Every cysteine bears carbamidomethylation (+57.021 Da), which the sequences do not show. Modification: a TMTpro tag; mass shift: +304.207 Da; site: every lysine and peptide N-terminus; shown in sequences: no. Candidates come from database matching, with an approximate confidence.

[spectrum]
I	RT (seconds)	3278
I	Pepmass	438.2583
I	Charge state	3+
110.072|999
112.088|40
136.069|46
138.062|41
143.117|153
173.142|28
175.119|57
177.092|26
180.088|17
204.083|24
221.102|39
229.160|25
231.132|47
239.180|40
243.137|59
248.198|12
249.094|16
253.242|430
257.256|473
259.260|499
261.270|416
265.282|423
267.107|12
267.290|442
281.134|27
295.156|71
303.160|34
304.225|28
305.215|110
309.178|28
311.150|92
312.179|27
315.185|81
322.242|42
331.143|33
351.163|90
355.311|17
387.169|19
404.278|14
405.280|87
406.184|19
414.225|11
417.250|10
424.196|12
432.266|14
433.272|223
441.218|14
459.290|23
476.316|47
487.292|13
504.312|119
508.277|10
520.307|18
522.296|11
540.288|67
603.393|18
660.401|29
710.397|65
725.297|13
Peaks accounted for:
- y1, 175.12
- y2, 312.18
- y3, 441.22
- y4, 540.29
- y6, 710.40
- b1, 433.27
- b2, 504.31
- b4, 660.40
- y2-NH3, 295.16
- y3-NH3, 424.20
- b2-NH3, 487.29
- a1, 405.28
- a2, 476.32
- imm H, 110.07
- imm R-NH3, 112.09
- tag ion, 305.22
Best match: QAVGLVEHR
Certainty: near certain, 99%
Modified residues: only the fixed ones | Formula: C51[13C]7H98N16[15N]2O16 | Monoisotopic mass: 1311.7584 Da | Error: -4.0 ppm | Measured neutral mass: 1311.753 Da | Order taken from the database: none

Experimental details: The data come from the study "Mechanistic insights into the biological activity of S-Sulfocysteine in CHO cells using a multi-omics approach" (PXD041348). Sample from Cricetulus griseus. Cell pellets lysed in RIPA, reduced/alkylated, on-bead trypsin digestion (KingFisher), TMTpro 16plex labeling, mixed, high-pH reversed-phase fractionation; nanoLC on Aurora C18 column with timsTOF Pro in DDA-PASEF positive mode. Proteins were proteolysed with trypsin. The instrument used was timsTOF Pro.